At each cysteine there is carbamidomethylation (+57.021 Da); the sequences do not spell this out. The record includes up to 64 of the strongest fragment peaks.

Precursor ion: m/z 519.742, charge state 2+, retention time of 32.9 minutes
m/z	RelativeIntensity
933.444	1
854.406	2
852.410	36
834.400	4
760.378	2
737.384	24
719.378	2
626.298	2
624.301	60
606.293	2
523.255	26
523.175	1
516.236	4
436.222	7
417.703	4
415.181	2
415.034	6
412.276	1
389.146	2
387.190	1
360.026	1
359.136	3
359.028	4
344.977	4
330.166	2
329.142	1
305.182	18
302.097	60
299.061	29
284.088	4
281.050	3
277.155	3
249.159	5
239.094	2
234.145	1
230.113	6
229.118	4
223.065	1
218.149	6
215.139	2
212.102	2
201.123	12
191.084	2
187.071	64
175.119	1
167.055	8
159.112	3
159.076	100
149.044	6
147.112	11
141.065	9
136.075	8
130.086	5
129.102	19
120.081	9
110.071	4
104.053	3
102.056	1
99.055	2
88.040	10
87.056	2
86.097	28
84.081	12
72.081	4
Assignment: DADLTSMSAK
Assignment confidence: 0.99
Mods: none
Molecular formula: C41H71N11O18S
Calculated monoisotopic mass: 1037.4699 Da
Explained intensity: 78%
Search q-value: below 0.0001
Species: Nasonia vitripennis
Observed mass: 1037.469 Da
Stretches of unproven order: D1-A2
Fragment matches: K-NH3 immonium at 84.081; L/I immonium at 86.097; a1 at 88.040; M immonium at 104.053; y1-H2O at 129.102; y1-NH3 at 130.086; y1 at 147.112; a2 at 159.076; b2 at 187.071; y2-NH3 at 201.123; internal LT at 215.139; y2 at 218.149; internal DL at 229.118; b3-H2O at 284.088; b3 at 302.097; y3 at 305.182; internal DLT at 330.166; b4 at 415.181; y8-H2O^2+ at 417.703; y4 at 436.222; y5 at 523.255; y6-H2O at 606.293; y6 at 624.301; y7-H2O at 719.378; y7 at 737.384; y8-H2O at 834.400; y8 at 852.410

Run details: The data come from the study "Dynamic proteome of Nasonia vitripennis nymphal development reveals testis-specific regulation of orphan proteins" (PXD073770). Sample origin: Nasonia vitripennis. The protease used was trypsin. Data were collected on Q Exactive HF.